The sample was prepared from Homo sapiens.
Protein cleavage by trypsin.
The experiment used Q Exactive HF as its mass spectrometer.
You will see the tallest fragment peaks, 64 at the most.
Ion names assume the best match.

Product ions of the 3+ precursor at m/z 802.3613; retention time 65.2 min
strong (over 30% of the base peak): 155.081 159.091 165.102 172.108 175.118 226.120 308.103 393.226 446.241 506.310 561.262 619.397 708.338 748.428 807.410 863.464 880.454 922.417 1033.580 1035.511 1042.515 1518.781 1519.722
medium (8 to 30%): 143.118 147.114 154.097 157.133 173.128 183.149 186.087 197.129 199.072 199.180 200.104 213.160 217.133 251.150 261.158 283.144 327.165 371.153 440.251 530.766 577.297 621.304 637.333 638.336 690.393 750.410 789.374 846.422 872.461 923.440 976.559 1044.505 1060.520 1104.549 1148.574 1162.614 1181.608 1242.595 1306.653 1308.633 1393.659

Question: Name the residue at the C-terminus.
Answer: R, arginine.

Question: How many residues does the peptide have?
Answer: 21 residues long.

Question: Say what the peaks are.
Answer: 175.12 -> y1+ +R, 393.23 -> y3+ +FA, 506.31 -> y4+ +I, 619.40 -> y5+ +L, 748.43 -> y6+ +E, 863.46 -> y7+ +D, 976.56 -> y8+ +L, 1033.58 -> y9+ +G, 1162.61 -> y10+ +E, 1306.65 -> y12+ +GS, 308.10 -> b2+ +FC[Carbamidomethyl], 846.42 -> y7-NH3+

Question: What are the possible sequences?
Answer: {"FC[Carbamidomethyl]LEGM[Oxidation]EESGSEGLDELIFAR": 0.99}

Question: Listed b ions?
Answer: b2.

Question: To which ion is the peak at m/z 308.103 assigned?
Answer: m/z 308.103 = b2+; the first 2 residues (FC), charge 1+.